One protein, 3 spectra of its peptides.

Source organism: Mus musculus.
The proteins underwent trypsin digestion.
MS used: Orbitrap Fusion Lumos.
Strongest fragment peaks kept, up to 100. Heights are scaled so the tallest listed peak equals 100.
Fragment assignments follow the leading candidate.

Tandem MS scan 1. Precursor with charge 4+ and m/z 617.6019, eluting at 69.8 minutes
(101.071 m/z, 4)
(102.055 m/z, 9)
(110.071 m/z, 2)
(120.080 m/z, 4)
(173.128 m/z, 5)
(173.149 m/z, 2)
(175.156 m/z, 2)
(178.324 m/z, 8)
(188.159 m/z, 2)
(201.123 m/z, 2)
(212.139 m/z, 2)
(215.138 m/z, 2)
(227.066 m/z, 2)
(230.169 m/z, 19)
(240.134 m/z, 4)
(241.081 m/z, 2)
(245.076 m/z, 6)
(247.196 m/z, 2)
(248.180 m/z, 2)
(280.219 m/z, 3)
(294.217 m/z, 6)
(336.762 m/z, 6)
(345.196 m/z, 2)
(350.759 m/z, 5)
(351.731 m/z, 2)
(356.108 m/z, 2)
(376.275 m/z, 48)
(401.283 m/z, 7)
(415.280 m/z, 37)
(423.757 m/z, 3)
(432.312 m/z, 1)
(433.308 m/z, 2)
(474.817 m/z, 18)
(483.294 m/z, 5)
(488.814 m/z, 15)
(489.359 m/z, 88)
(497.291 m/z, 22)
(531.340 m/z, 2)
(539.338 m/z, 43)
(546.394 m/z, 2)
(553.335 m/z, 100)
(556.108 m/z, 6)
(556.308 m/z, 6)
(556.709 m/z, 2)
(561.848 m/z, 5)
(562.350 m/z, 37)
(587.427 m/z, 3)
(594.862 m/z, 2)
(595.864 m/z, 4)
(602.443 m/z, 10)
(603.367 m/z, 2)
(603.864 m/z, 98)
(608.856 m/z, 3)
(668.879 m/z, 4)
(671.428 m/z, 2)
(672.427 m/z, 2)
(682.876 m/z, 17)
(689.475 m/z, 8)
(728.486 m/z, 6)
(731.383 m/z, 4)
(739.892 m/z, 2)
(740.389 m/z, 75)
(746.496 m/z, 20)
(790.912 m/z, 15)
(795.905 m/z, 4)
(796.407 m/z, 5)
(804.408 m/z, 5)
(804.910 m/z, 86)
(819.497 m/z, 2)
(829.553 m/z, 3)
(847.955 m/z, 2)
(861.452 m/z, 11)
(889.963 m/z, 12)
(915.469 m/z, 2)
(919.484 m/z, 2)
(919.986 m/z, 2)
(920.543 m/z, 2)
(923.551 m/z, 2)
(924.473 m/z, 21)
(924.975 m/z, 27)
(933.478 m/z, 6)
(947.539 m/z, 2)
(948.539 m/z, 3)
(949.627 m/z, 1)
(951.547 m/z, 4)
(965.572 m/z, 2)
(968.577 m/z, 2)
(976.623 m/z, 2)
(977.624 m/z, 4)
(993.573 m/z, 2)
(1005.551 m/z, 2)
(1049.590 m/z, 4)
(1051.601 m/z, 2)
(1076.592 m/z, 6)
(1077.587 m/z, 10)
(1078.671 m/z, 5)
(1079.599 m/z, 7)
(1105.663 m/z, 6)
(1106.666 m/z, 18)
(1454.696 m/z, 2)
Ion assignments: imm E 102.055, imm F 120.080, internal-SI-CO 173.128, internal-SI 201.123, internal-ED-H2O 227.066, cleaved tag 230.169, internal-ED 245.076, b1 345.196, b2(2+) 351.731, y1 376.275, b4(2+) 423.757, y2 489.359, b5(2+) 497.291, y3 602.443, b8(2+) 682.876, y4 689.475, y5-H2O 728.486, b9-H2O(2+) 731.383, b9(2+) 740.389, y5 746.496, b10-H2O(2+) 795.905, b10-H2O(2+) M+1 796.407, b10(2+) 804.910, b11(2+) 861.452, b12(2+) 889.963, b13-H2O(2+) 924.473, b13-H2O(2+) M+1 924.975, b13(2+) 933.478, b5 993.573, a6 1078.671, b6 1106.666
Match: [+229.1629]-DK[+229.1629]SGFIEEDELGSILK[+229.1629] - high

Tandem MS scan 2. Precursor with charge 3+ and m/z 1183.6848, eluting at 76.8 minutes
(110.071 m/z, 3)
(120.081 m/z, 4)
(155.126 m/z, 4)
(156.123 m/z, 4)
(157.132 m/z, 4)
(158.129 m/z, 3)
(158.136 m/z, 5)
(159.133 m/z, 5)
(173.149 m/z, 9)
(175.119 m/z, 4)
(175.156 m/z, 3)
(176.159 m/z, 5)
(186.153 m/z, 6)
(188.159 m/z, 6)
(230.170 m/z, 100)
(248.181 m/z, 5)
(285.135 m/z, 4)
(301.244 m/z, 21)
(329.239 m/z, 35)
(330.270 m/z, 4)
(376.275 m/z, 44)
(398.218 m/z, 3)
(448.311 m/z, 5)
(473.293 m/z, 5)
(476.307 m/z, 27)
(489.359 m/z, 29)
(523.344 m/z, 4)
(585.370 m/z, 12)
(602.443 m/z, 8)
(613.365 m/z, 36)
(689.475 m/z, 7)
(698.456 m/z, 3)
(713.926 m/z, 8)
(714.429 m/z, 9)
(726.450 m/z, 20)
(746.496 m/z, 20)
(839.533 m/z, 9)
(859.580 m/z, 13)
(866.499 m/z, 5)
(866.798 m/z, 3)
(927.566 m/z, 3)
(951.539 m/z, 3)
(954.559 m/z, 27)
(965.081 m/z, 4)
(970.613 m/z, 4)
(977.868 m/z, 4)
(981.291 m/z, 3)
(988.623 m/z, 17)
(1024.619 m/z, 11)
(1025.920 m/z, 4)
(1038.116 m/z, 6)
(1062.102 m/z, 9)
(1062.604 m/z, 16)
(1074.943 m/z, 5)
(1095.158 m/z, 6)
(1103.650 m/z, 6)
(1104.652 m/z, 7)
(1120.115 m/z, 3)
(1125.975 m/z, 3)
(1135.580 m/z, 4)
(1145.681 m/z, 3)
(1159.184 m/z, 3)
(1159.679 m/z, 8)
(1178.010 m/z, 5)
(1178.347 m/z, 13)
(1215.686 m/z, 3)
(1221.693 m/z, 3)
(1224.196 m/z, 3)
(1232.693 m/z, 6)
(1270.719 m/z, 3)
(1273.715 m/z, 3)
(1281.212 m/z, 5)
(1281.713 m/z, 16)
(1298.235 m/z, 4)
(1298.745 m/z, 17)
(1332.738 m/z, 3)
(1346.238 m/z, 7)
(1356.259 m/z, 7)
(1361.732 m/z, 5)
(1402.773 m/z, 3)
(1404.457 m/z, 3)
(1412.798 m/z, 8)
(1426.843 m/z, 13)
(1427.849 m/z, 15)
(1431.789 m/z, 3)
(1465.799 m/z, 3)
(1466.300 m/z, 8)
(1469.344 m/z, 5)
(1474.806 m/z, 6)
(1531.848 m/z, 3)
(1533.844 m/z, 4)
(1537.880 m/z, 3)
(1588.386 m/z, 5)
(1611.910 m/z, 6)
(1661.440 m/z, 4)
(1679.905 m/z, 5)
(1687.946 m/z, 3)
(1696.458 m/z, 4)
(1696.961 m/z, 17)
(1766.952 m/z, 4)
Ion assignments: imm H 110.071, imm F 120.081, cleaved tag 230.170, internal-FH 285.135, a1 301.244, b1 329.239, y1 376.275, internal-FHI 398.218, a2 448.311, internal-DK[+229.1629] 473.293, b2 476.307, y2 489.359, a3 585.370, y3 602.443, b3 613.365, y4 689.475, a4 698.456, b8(2+) 713.926, b8(2+) M+1 714.429, b4 726.450, y5 746.496, b5 839.533, y6 859.580, b10-NH3(2+) 927.566, b6 954.559, y7-H2O 970.613, y7 988.623, b12(2+) 1038.116, y15(2+) 1062.102, y15(2+) M+1 1062.604, y8 1103.650, y8 M+1 1104.652, b14(2+) 1159.184, b14(2+) M+1 1159.679, parent-NH3(3+) 1178.010, parent-NH3(3+) M+1 1178.347, y9 1232.693, b16(2+) 1281.212, y17(2+) 1298.235, y10 1361.732, b8 1426.843, b8 M+1 1427.849, b20-NH3(2+) 1465.799, b20-NH3(2+) M+1 1466.300, y11 1474.806
Match: [+229.1629]-VFHILDK[+229.1629]DK[+229.1629]SGFIEEDELGSILK[+229.1629] - high

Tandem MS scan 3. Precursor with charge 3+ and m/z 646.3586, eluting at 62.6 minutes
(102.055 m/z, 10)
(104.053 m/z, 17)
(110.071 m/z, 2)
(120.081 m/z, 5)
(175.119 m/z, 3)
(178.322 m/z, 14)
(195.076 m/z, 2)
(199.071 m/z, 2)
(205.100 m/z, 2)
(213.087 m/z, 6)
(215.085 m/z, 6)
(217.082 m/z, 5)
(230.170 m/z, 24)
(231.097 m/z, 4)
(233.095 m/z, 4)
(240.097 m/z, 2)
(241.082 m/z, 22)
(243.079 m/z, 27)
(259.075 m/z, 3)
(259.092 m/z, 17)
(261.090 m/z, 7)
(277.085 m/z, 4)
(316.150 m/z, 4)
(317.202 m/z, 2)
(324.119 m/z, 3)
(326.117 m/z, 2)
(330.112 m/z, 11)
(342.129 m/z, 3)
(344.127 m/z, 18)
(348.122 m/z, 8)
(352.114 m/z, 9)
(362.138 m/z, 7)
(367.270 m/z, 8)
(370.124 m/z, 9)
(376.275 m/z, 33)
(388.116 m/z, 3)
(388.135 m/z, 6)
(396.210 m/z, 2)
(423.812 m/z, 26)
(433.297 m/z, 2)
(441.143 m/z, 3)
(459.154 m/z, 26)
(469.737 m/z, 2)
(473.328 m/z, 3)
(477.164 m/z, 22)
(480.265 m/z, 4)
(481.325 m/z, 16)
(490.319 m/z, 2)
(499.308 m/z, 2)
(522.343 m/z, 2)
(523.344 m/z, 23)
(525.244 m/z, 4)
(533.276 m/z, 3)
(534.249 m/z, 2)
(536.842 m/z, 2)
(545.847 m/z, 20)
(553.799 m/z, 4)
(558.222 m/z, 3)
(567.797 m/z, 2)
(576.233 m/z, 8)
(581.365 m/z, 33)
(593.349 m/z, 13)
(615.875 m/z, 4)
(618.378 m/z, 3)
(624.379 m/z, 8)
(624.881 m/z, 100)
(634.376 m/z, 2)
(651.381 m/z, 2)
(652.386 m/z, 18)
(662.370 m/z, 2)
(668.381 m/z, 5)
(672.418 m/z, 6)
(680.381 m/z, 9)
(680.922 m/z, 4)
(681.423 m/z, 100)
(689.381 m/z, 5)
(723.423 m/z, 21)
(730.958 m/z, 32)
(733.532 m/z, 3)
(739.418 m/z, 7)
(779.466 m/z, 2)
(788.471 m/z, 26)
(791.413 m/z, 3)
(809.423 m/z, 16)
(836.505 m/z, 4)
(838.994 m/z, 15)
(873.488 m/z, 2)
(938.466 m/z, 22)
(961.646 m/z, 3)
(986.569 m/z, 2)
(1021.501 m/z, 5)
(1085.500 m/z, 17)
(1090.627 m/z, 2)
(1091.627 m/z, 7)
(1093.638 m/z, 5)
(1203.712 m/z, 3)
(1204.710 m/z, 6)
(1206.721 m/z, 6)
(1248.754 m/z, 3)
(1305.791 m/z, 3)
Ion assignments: a1 102.055, imm M 104.053, internal-TD-H2O 199.071, internal-TD 217.082, cleaved tag 230.170, a2 233.095, b2-H2O 243.079, b2 261.090, internal-TDV 316.150, internal-MTD-H2O 330.112, b3-H2O 344.127, internal-MTD 348.122, b3 362.138, y2(2+) 367.270, y1 376.275, y3(2+) 423.812, b4-H2O 459.154, b4 477.164, y4(2+) 481.325, y5-H2O(2+) 536.842, y5(2+) 545.847, b5-H2O 558.222, b5 576.233, y6(2+) 581.365, y7-H2O(2+) 615.875, y7(2+) 624.881, y8-H2O(2+) 672.418, y8(2+) 681.423, y9(2+) 730.958, y2 733.532, y10-H2O(2+) 779.466, y10(2+) 788.471, y11(2+) 838.994, y4 961.646, y7 1248.754
Match: [+42.0106]-SMTDVLSAEDIK[+229.1629]K[+229.1629] - high

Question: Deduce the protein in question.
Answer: Parvalbumin alpha (Pvalb, P32848).

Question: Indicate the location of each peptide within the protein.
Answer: SMTDVLSAEDIKK (2-14), VFHILDKDKSGFIEEDELGSILK (47-69), DKSGFIEEDELGSILK (54-69).

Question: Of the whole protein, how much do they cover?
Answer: 36/110 residues (33%).